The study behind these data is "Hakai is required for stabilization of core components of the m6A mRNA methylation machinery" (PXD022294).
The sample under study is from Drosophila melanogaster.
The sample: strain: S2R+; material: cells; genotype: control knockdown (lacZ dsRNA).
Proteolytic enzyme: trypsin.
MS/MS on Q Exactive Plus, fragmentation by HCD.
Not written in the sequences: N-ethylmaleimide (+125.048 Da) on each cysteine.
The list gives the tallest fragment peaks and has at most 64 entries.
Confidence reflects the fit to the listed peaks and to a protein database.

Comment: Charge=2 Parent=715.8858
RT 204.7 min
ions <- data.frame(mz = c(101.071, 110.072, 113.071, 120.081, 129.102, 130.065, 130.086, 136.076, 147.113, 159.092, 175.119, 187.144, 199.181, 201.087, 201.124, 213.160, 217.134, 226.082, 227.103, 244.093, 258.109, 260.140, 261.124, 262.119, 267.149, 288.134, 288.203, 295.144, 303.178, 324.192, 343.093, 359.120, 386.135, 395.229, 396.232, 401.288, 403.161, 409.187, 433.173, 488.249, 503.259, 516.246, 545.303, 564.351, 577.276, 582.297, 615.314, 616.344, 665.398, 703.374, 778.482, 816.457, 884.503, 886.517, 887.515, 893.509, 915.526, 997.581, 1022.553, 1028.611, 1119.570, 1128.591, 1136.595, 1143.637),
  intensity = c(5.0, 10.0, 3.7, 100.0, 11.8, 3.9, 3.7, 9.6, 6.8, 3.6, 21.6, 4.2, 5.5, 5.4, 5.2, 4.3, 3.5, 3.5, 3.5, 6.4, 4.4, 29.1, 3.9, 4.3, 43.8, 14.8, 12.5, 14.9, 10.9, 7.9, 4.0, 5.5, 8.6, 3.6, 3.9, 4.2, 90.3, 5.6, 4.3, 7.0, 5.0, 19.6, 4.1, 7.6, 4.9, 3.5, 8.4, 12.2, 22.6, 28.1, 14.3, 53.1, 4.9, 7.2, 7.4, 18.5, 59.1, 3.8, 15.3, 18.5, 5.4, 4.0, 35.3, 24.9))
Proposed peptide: [+26.0157]-NFDIVLSAQEIR
Match probability: 85%
Alternatives: something else (prob. 15%)
Cleavages seen: 9 of 11; Source protein: Fatty acid synthase (FASN1, B7Z001); Position in protein: 2196-2207
Ion assignments:
| m/z | ion |
|---|---|
| 120.081 | immonium F |
| 403.161 | b3 |
| 915.526 | y8 |
| 816.457 | y7 |
| 260.140 | a2 |
| 703.374 | y6 |
| 1143.637 | y10 |
| 175.119 | y1 |
| 516.246 | b4 |
| 1028.611 | y9 |
| 288.134 | b2 |
| 288.203 | y2 |
| 616.344 | y5 |
| 386.135 | b3-NH3 |
| 615.314 | b5 |
| 488.249 | a4 |
| 201.124 | internal LS |
| 101.071 | immonium Q |
| 258.109 | internal QE |
| 213.160 | internal IV |
| 545.303 | y4 |
| 113.071 | a1 |